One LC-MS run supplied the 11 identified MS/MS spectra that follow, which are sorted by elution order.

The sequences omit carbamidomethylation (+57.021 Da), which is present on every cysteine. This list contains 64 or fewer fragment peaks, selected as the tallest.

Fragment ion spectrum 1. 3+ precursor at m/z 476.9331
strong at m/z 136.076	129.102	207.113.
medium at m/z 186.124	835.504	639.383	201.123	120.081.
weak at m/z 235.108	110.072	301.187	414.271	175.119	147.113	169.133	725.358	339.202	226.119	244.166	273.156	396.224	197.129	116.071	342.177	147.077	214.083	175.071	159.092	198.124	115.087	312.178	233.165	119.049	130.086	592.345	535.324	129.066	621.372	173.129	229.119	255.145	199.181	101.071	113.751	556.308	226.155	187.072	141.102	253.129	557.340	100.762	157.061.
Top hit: AYSSGKPVPQLGPK (firm)
Modifications: none | Mass error: +0.1 ppm | Bonds covered: 7 of 13 | Precursor neutral mass: 1427.777 Da | Order not fixed by the main ion series: A1-Y2, S3-K6, P7-V8, P9-Q10
Fragment annotation: y1 +K 147.113, y2 +P 244.166, y3 +G 301.187, y4 +L 414.271, y6 +PQ 639.383, y8 +PV 835.504, b2 +AY 235.108, y1-18 129.102, y1-17 130.086, y2-18 226.155, a2 207.113, int. SS-28 147.077, int. SS-18 157.061, int. PV-28 169.133, int. SS 175.071, int. GK 186.124, int. PV 197.129, int. PQ-28 198.124, int. PQ 226.119, int. SGK-18 255.145, int. SGK 273.156, int. PQL 339.202, int. PQLG 396.224, int. PVPQL 535.324, int. PVPQLG 592.345, imm Q 101.071, imm Y 136.076

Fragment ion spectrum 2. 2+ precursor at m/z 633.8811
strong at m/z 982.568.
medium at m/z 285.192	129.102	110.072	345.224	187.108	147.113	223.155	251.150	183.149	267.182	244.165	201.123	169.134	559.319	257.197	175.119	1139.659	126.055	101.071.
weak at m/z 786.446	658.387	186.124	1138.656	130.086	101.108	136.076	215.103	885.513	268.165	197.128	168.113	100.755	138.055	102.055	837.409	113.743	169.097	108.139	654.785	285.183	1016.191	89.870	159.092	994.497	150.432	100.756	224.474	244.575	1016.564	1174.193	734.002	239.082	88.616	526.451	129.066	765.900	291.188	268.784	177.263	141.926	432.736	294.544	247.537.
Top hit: KGVPVQVVDVAR (firm)
Modifications: none | Mass error: +1.6 ppm | Bonds covered: 9 of 11 | Precursor neutral mass: 1265.748 Da | Order not fixed by the main ion series: V8-D9, V10-A11
Fragment annotation: y1 +R 175.119, y3 +VA 345.224, y5 +VD 559.319, y6 +V 658.387, y7 +Q 786.446, y8 +V 885.513, y9 +P 982.568, y11 +GV 1138.656, b2 +KG 186.124, b3 +V 285.192, b2-18 168.113, b2-17 169.097, b3-18 267.182, b3-17 268.165, a1 101.108, a3 257.197, int. VP-28 169.134, int. VD-28 187.108, int. VP 197.128, int. VD 215.103, imm Q 101.071

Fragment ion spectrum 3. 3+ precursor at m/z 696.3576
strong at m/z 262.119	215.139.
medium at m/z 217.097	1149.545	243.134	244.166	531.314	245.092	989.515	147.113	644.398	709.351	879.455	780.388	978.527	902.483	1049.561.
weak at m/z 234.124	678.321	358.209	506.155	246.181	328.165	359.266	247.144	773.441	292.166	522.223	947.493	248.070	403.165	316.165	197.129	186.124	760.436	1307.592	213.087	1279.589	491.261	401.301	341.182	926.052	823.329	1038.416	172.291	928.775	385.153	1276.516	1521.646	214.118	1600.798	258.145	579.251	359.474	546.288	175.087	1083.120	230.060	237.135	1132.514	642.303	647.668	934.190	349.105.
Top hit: FNVGPDATHVAVVAYSTNPK (firm)
Modifications: none | Mass error: +1.3 ppm | Bonds covered: 10 of 19 | Precursor neutral mass: 2086.051 Da | Order not fixed by the main ion series: F1-N2, V3-V10, S16-T17
Fragment annotation: y1 +K 147.113, y2 +P 244.166, y3 +N 358.209, y5 +ST 546.288, y6 +Y 709.351, y7 +A 780.388, y8 +V 879.455, y9 +V 978.527, y10 +A 1049.561, b2 +FN 262.119, y3-17 341.182, b2-17 245.092, a2 234.124

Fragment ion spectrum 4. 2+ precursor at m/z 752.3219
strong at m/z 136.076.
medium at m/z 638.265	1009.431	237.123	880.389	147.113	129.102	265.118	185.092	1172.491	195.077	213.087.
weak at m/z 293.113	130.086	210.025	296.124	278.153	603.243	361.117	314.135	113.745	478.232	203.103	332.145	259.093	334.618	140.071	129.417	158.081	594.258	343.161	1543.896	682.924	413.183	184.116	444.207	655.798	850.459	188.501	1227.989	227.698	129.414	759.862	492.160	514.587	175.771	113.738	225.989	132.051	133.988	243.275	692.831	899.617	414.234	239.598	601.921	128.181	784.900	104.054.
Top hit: ETTYEEICAEMK (firm)
Modifications: only the fixed ones | Mass error: +1.6 ppm | Bonds covered: 7 of 11 | Precursor neutral mass: 1502.629 Da | Order not fixed by the main ion series: E1-T3, E6-I7, A9-E10
Fragment annotation: y1 +K 147.113, y2 +M 278.153, y4 +AE 478.232, y5 +C 638.265, y7 +EI 880.389, y8 +E 1009.431, y9 +Y 1172.491, b3 +ETT 332.145, y1-18 129.102, y1-17 130.086, b2-18 213.087, b3-18 314.135, a2 203.103, int. TY-28 237.123, int. EE 259.093, int. TY 265.118, int. YE 293.113, int. CAE 361.117, int. CAEM 492.160, imm M 104.054, imm Y 136.076

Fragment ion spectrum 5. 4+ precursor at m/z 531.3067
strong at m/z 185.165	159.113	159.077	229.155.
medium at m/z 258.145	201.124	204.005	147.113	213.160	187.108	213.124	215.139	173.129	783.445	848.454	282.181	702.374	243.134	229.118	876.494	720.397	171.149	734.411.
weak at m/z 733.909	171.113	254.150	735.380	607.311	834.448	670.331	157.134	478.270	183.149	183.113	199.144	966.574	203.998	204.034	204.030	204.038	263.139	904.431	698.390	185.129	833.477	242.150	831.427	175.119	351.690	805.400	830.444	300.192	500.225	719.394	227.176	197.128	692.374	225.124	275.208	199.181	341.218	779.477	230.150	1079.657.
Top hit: SAVLSVVAFSPRERIVYTK (good)
Modifications: none | Mass error: +1.4 ppm | Bonds covered: 8 of 18 | Precursor neutral mass: 2121.198 Da | Order not fixed by the main ion series: S1-A2, S5-V6, F9-E13, R14-T18
Fragment annotation: y1 +K 147.113, y6 779.477, y11(2+) 698.390, y12(2+) +A 733.909, y13(2+) +V 783.445, y15(2+) +SV 876.494, b2 +SA 159.077, b3 +V 258.145, a3 230.150, int. VLS-18 282.181, int. VLS 300.192, y12(2+) M+1 734.411

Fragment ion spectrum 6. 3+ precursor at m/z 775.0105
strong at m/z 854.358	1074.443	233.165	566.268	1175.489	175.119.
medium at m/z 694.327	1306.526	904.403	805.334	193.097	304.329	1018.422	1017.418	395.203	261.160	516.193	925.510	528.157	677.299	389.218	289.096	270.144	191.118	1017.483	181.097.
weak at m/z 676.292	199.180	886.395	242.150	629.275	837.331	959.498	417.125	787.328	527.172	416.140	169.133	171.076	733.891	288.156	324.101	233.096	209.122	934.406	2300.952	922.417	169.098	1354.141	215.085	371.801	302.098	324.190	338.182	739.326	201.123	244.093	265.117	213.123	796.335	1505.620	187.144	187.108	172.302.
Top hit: FLQDGDEVIMTGYCQGNGYR (firm)
Modifications: only the fixed ones | Mass error: +2.2 ppm | Bonds covered: 15 of 19 | Precursor neutral mass: 2322.010 Da | Order not fixed by the main ion series: F1-L2, D4-D6, G16-N17
Fragment annotation: y1 +R 175.119, y2 +Y 338.182, y3 +G 395.203, y5 +GN 566.268, y6 +Q 694.327, y7 +C 854.358, y8 +Y 1017.418, y9 +G 1074.443, y10 +T 1175.489, y11 +M 1306.526, b2 +FL 261.160, b3 +Q 389.218, b6 +DGD 676.292, b7 +E 805.334, b8 +V 904.403, b9 +I 1017.483, y6-17 677.299, y7-17 837.331, b7-18 787.328, b8-18 886.395, a2 233.165, int. MT-18 215.085, int. MT 233.096, int. LQ 242.150, int. QD 244.093, int. CQ 289.096, int. GDE 302.098, int. YC 324.101, int. QDGD 416.140, int. DGDE 417.125, y8 M+1 1018.422

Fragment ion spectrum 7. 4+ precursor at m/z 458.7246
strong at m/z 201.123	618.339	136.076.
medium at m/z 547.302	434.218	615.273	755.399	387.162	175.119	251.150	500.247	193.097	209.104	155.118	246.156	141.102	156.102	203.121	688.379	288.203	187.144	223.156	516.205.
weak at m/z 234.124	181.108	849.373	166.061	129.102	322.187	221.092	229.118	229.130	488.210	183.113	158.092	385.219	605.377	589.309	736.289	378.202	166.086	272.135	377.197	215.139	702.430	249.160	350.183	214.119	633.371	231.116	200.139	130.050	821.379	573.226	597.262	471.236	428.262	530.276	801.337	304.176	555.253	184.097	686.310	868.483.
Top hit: DIRDDEGYLHALGMAR (firm)
Modifications: none | Mass error: +0.6 ppm | Bonds covered: 13 of 15 | Precursor neutral mass: 1830.869 Da | Order not fixed by the main ion series: D1-I2, E6-G7
Fragment annotation: y1 +R 175.119, y2 +A 246.156, y3 +M 377.197, y4 +G 434.218, y5 +L 547.302, y6 +A 618.339, y7 +H 755.399, y7(2+) 378.202, y8 +L 868.483, b2 +DI 229.118, b3 +R 385.219, b4 +D 500.247, b5 +D 615.273, b7 +EG 801.337, y1-17 158.092, y2-17 229.130, y5-17 530.276, b5-18 597.262, a2 201.123, int. HA-28 181.108, int. GY-28 193.097, int. HA 209.104, int. GY 221.092, int. LH-28 223.156, int. LH 251.150, int. RD 272.135, int. LHA 322.187, int. RDD 387.162, int. GYLH 471.236, int. RDDE 516.205, imm Y 136.076

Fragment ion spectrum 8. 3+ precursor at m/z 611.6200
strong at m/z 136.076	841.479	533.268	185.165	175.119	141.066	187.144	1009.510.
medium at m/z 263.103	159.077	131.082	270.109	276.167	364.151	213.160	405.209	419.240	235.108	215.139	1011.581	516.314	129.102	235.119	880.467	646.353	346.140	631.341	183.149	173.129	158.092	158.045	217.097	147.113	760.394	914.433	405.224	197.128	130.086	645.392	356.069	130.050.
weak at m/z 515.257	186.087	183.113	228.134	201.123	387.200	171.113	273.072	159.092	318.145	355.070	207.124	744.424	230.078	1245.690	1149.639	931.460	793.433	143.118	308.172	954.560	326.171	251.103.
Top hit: FDTIFDYGNNLQETR (firm)
Modifications: none | Mass error: +0.3 ppm | Bonds covered: 9 of 14 | Precursor neutral mass: 1831.838 Da | Order not fixed by the main ion series: F1-D2, I4-Y7, G8-N9
Fragment annotation: y1 +R 175.119, y2 +T 276.167, y3 +E 405.209, y4 +Q 533.268, y5 +L 646.353, y6 +N 760.394, y8 +GN 931.460, b2 +FD 263.103, b3 +T 364.151, y1-17 158.092, y3-18 387.200, y4-18 515.257, y8-17 914.433, b3-18 346.140, a2 235.108, imm Y 136.076
Probable second peptide in the scan: VIESFNIPFR, 2+, precursor 611.34. Ions: b2 213.160, y3 419.240, y6 793.433, y7 880.467, y8 1009.510

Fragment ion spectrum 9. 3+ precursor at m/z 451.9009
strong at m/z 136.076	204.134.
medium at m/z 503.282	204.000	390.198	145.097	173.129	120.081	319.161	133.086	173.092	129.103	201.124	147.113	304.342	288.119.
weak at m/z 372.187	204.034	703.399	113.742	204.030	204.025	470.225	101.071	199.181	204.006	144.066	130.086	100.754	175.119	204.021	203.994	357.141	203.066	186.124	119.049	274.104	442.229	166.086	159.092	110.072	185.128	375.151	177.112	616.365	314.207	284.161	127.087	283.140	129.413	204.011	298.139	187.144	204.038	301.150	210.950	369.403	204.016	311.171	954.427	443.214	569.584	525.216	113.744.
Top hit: TADSLYSLIADGK (firm)
Modifications: none | Mass error: -1.1 ppm | Bonds covered: 10 of 12 | Precursor neutral mass: 1352.681 Da | Order not fixed by the main ion series: T1-A2, L5-Y6
Fragment annotation: y1 +K 147.113, y2 +G 204.134, y3 +D 319.161, y4 +A 390.198, y5 +I 503.282, y6 +L 616.365, y7 +S 703.399, b2 +TA 173.092, b3 +D 288.119, b4 +S 375.151, y1-18 129.103, y1-17 130.086, y2-18 186.124, y3-18 301.150, y4-18 372.187, b4-18 357.141, b5-18 470.225, a2 145.097, int. SL-28 173.129, int. IA 185.128, int. SL 201.124, int. DS 203.066, int. ADS 274.104, int. SLI 314.207, imm Y 136.076

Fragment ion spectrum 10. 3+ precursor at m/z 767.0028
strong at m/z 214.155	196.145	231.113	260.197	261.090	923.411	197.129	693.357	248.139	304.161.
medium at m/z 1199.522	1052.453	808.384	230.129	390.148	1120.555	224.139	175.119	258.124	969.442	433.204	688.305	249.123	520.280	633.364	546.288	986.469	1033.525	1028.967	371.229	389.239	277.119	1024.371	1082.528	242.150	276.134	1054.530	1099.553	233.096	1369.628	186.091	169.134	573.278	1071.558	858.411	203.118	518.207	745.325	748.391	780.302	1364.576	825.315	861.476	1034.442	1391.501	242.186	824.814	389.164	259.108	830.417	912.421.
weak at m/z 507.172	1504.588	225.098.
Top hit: QFMEFDEDHSGDIDIMELK (firm)
Modifications: none | Mass error: +2.0 ppm | Bonds covered: 9 of 18 | Precursor neutral mass: 2297.987 Da | Order not fixed by the main ion series: Q1-F2, M3-H9, G11-D12, L18-K19
Fragment annotation: y2 +LK 260.197, y3 +E 389.239, y4 +M 520.280, y5 +I 633.364, y6 +D 748.391, y7 +I 861.476, y9 +GD 1033.525, y10 +S 1120.555, b2 +QF 276.134, y2-18 242.186, y3-18 371.229, b2-18 258.124, b2-17 259.108, b3-18 389.164, b3-17 390.148, b4-18 518.207, b6-18 780.302, b8-18 1024.371, b14-18(2+) 824.814, a2 248.139, int. FDED 507.172, b14-18(2+) M+1 825.315
Probable second peptide in the scan: QLPFRGDDGIFEDDFIEER, 3+, precursor 766.70. Ions: y1 175.119, b2 242.150, y2 304.161, y3 433.204, y4 546.288, y5 693.357, y6 808.384, y7 923.411, b9 986.469, y8 1052.453, b10 1099.553, y9 1199.522, y11 1369.628

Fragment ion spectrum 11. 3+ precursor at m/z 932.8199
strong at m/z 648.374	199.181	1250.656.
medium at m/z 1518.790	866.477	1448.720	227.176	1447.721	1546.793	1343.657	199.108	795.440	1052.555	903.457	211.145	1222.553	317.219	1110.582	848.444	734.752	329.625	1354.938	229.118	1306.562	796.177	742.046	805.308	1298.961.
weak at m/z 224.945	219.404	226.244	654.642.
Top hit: ILDEEFRPLGYNVPTWAFPSFGLK (good)
Modifications: none | Mass error: +2.0 ppm | Bonds covered: 9 of 23 | Precursor neutral mass: 2795.438 Da | Order not fixed by the main ion series: D3-R7, P8-N12, P14-T15, P19-F21, G22-K24
Fragment annotation: y3 +GLK 317.219, y6 +PSF 648.374, y7 +F 795.440, y8 +A 866.477, y9 +W 1052.555, y11 +PT 1250.656, b2 +IL 227.176, b7 903.457, b12 1447.721, b13 +V 1546.793, a2 199.181, a13 1518.790, int. PT 199.108, int. PL 211.145, int. LD 229.118, b12 M+1 1448.720

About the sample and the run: Proteins were cut into peptides with trypsin. The instrument in this experiment was Q Exactive.